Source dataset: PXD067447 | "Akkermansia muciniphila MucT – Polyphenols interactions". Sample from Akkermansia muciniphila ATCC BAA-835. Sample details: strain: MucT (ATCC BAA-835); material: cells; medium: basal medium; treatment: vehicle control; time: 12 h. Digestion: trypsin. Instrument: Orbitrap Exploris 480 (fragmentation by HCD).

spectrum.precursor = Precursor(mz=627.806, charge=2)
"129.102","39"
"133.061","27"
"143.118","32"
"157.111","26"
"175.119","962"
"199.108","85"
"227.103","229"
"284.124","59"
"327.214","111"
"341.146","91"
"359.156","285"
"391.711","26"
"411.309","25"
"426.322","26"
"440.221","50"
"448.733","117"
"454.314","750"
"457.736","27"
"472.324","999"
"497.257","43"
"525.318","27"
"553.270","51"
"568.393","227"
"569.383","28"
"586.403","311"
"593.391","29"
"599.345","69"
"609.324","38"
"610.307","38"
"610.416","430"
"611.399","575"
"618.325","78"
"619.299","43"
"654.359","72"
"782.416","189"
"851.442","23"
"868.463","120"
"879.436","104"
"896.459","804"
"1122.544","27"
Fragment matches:
- 133.061: y2
- 359.156: y4
- 327.214: b3
- 525.318: b5
- 654.359: b6
- 782.416: b7
- 391.711: b7(2+)
- 896.459: b8
- 448.733: b8(2+)
- 497.257: b9(2+)
- 1122.544: b10
- 341.146: y4-H2O
- 879.436: b8-NH3
- 440.221: b8-NH3(2+)
- 553.270: b10-NH3(2+)
- 143.118: a2
- 868.463: a8
- 619.299: precursor-NH3(2+)
- 284.124: int. PEG
Candidates:
1. AVRPTEQNPEGG (confident, 99%)
Molecular formula: C51H83N17O20
Calculated mass: 1253.6000 Da
Bonds covered: 7 of 11
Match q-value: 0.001
Protein match: Large ribosomal subunit protein uL24 (rplX, B2UQM2)
Residues: 47-58
Species: Akkermansia muciniphila
Stretches of unproven order: A1-R3, P4-T5